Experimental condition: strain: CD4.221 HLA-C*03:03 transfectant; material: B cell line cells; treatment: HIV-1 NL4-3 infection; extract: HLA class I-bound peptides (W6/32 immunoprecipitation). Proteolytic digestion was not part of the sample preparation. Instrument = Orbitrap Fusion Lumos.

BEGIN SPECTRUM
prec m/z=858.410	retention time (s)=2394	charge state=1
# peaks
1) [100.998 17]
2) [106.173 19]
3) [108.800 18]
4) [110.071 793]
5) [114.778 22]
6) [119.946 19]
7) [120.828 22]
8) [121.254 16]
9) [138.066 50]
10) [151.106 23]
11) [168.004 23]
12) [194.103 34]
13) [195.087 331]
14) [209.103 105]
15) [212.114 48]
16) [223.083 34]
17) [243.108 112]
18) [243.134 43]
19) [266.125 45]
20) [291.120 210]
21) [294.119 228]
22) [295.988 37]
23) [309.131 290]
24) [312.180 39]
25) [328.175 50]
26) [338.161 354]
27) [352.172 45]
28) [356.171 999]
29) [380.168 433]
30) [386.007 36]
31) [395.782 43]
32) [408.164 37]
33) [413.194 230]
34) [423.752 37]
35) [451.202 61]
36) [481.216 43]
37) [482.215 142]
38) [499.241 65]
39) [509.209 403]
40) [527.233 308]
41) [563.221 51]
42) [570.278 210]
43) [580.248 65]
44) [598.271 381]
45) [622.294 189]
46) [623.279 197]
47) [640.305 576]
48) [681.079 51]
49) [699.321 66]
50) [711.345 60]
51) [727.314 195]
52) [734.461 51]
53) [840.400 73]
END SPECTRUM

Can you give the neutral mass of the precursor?
Using (m/z − 1.00728) × 1, the mass is 857.403 Da.

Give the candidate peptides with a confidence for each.
FAHGNAEL - firm, 99%

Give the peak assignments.
640.31 -> y6 | 711.35 -> y7 | 356.17 -> b3 | 413.19 -> b4 | 527.23 -> b5 | 598.27 -> b6 | 727.31 -> b7 | 243.13 -> y2-H2O | 622.29 -> y6-H2O | 623.28 -> y6-NH3 | 328.18 -> a3 | 499.24 -> a5 | 570.28 -> a6 | 699.32 -> a7 | 840.40 -> p-H2O | 195.09 -> internal-HG | 209.10 -> internal-AH | 243.11 -> internal-GNA | 266.13 -> internal-AHG | 309.13 -> internal-HGN | 380.17 -> internal-AHGN | 110.07 -> Imm-H

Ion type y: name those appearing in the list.
y6 and y7.

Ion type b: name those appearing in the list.
b3, b4, b5, b6 and b7.